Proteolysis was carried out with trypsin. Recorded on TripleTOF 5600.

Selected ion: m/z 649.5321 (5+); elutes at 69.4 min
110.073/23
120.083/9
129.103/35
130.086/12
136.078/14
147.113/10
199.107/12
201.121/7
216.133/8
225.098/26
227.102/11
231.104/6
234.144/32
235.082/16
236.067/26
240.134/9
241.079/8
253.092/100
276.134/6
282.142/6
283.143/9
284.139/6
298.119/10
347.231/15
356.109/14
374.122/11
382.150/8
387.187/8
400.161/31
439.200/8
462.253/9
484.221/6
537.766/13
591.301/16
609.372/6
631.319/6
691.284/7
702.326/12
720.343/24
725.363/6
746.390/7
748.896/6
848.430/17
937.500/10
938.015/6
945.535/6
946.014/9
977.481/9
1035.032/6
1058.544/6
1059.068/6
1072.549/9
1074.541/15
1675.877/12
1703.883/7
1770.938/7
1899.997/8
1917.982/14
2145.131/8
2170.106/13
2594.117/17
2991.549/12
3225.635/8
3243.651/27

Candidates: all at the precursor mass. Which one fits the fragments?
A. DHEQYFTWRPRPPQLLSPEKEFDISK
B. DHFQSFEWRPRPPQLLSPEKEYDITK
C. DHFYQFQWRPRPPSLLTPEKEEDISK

C = DHFYQFQWRPRPPSLLTPEKEEDISK.

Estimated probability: 0.99
Peak identities: 110.07 immonium H, 120.08 immonium F, 129.10 y1-H2O, 130.09 y1-NH3, 136.08 immonium Y, 147.11 y1, 199.11 TP internal, 216.13 y2-H2O, 225.10 a2, 227.10 PE internal, 234.14 y2, 235.08 b2-H2O, 253.09 b2, 276.13 QF internal, 347.23 y3, 356.11 EED-H2O internal, 374.12 EED internal, 382.15 b3-H2O, 387.19 EKE internal, 400.16 b3, 439.20 FYQ internal, 462.25 y4, 537.77 y9++, 591.30 y5, 691.28 b5, 702.33 y6-H2O, 720.34 y6, 848.43 y7, 977.48 y8, 1035.03 b16++, 1074.54 y9, 2170.11 b17, 2991.55 y24